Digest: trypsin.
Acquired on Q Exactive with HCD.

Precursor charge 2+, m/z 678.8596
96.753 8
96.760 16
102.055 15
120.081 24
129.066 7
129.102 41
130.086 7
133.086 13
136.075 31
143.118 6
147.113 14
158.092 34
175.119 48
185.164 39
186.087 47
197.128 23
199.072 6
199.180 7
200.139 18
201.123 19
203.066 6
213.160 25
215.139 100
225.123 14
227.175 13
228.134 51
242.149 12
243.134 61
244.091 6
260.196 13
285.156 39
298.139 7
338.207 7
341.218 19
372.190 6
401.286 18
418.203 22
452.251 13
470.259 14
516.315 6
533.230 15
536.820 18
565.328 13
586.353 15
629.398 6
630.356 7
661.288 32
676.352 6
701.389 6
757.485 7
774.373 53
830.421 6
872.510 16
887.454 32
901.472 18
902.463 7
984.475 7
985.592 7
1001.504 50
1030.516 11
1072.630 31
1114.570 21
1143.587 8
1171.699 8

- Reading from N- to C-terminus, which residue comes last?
  R (arginine).

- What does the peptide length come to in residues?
  11 residues.

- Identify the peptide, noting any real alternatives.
  EIINLLQDNER
Chance of being right: 0.99

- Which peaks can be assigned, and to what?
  {"a(1)": 102.055, "y(1)-NH3": 158.092, "y(1)": 175.119, "internal II-CO": 199.180, "internal IN-CO": 200.139, "a(2)": 215.139, "b(2)-H2O": 225.123, "internal II": 227.175, "internal IN": 228.134, "internal LQ": 242.149, "b(2)": 243.134, "internal QD": 244.091, "b(3)-H2O": 338.207, "internal IIN": 341.218, "y(3)": 418.203, "b(4)-H2O": 452.251, "b(4)": 470.259, "y(4)": 533.230, "b(5)-H2O": 565.328, "y(5)": 661.288, "y(6)": 774.373, "y(7)": 887.454, "y(8)-NH3": 984.475, "y(8)": 1001.504}
Further peaks fit a co-eluting peptide: NAVSLDKLDLLR, charge 2, m/z 678.90; its peaks: b(2) 186.087, b(3) 285.156, b(4) 372.190, y(3) 401.286, y(4) 516.315, y(5) 629.398, y(6) 757.485, y(9) 1072.630, y(10) 1171.699